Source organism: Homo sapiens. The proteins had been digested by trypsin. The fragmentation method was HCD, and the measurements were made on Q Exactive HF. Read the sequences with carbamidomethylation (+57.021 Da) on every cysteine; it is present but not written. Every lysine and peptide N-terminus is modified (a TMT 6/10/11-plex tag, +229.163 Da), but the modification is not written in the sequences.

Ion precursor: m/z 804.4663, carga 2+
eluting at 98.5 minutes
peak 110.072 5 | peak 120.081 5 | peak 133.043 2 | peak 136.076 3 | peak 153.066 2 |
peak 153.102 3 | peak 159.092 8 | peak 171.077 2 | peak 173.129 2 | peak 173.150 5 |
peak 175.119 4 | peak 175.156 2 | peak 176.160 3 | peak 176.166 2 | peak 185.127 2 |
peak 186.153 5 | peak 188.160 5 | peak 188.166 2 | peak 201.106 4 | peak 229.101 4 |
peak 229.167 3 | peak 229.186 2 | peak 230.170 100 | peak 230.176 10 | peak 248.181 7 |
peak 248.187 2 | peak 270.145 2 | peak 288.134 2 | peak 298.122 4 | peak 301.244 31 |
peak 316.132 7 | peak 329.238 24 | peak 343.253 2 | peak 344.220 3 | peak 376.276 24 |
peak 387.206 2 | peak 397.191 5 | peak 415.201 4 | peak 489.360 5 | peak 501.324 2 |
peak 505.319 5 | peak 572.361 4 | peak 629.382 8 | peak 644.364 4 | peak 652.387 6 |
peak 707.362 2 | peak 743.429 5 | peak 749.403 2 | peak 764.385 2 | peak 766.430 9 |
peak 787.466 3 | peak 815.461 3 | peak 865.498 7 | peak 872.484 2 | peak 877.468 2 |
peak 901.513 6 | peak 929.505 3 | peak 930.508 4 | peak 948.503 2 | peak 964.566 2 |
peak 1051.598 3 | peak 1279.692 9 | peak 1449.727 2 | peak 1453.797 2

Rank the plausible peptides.
VPMSVVNFEK (secure)

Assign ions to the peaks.
120.08 Imm-F, 230.17 whole tag, 298.12 PMS-H2O internal, 301.24 a1, 316.13 PMS internal, 329.24 b1, 376.28 y1, 415.20 PMSV internal, 505.32 y2, 644.36 b4, 652.39 y3, 743.43 b5, 749.40 y4-NH3, 766.43 y4, 865.50 y5, 964.57 y6, 1051.60 y7, 1279.69 y9